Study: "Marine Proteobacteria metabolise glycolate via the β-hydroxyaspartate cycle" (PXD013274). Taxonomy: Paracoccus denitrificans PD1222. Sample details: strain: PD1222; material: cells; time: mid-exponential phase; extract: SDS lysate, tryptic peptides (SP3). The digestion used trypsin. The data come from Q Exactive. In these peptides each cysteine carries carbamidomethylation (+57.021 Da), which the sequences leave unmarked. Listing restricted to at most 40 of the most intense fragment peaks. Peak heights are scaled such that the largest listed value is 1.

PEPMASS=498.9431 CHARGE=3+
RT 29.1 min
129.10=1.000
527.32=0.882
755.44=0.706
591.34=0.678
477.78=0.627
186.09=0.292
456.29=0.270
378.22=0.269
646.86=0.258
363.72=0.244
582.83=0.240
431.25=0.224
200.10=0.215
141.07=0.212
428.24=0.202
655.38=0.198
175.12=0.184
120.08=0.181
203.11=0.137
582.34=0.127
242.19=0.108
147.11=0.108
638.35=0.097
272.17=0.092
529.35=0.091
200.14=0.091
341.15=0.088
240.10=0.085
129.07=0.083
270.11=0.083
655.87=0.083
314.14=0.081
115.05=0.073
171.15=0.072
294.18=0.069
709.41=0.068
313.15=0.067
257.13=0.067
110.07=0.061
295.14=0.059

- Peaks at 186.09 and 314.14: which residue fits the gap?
  The difference is 128.05, which corresponds to glutamine (Q), residue mass 128.06.

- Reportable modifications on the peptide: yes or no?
  No modifications to list.

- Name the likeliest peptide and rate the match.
  GGAQQVVEGQIRPR, probability 0.99

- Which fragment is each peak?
  115.05	b2+
129.07	internal GA
175.12	y1+
186.09	b3+
200.10	internal AQ
257.13	internal QQ
272.17	y2+
314.14	b4+
363.72	y6++
428.24	y7++
477.78	y8++
527.32	y9++
582.34	y10-H2O++
582.83	y10-NH3++
591.34	y10++
646.86	y11-NH3++
655.38	y11++
709.41	y6-NH3+

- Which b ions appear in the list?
  b2, b3 and b4.